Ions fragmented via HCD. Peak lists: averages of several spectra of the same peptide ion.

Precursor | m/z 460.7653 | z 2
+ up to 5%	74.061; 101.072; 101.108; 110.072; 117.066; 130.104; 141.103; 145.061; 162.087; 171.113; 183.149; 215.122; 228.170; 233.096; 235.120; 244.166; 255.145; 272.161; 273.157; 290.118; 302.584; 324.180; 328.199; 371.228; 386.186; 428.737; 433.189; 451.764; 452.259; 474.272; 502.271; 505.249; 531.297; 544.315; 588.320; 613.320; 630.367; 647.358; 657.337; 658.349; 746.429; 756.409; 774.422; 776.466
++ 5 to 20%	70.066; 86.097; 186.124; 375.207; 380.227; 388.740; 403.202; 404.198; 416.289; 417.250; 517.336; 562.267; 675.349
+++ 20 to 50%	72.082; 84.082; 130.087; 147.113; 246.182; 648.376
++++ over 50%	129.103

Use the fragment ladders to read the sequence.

Charge 2+ and m/z 460.7653 put the neutral mass of the precursor at 919.516 Da.

y ions in order from the C-terminus, measured from water plus a proton (19.018):
y1 147.113: +128.095 = K
y2 246.182: +99.069 = V
y4 416.289: +170.107 = a gap (could be A + V, or G + L/I, in either order)
y5 517.336: +101.047 = T
y6 648.376: +131.040 = M
y7 776.466: +128.090 = K
Gap between the last y ion and the whole peptide (MH+): 144.06 = a gap (could be G + S, in either order)

b ions: N-terminus first, starting mass one proton (1.007):
b2 145.061: +144.054 = a gap (could be G + S, in either order)
b3 273.157: +128.096 = K
b4 404.198: +131.041 = M
b5 505.249: +101.051 = T
b6 562.267: +57.018 = G
b7 675.349: +113.082 = L/I
b8 774.422: +99.073 = V
Final b -> MH+ less water: 128.09 = K

The steps fix [144.054]KMTGLVK, where a mass stands for residues that they leave open. L = Leu or Ile.

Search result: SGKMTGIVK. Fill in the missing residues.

144.054 Da is SG, whose residues add up to 144.053.
Whole peptide: calculated 919.516 Da, measured 919.516.

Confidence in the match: 0.99
Identified fragments: 147.113 y1+, 246.182 y2+, 416.289 y4+, 517.336 y5+, 648.376 y6+, 776.466 y7+, 388.740 y7++, 417.250 y8++, 145.061 b2+, 273.157 b3+, 404.198 b4+, 505.249 b5+, 562.267 b6+, 675.349 b7+, 774.422 b8+, 129.103 y1-H2O+, 130.087 y1-NH3+, 228.170 y2-H2O+, 630.367 y6-H2O+, 380.227 y7-NH3++, 255.145 b3-H2O+, 386.186 b4-H2O+, 657.337 b7-H2O+, 756.409 b8-H2O+, 117.066 a2+, 647.358 a7+, 746.429 a8+, 451.764 prec-H2O++, 171.113 internal-GI, 186.124 internal-GK, 233.096 internal-MT, 272.161 internal-TGI, 290.118 internal-MTG, 371.228 internal-TGIV, 403.202 internal-MTGI, 72.082 Imm-V, 74.061 Imm-T, 84.082 Imm-K-NH3, 86.097 Imm-L/I, 101.108 Imm-K, 130.104 y1-H2O+ isotope, 452.259 prec-H2O++ isotope, 658.349 b7-H2O+ isotope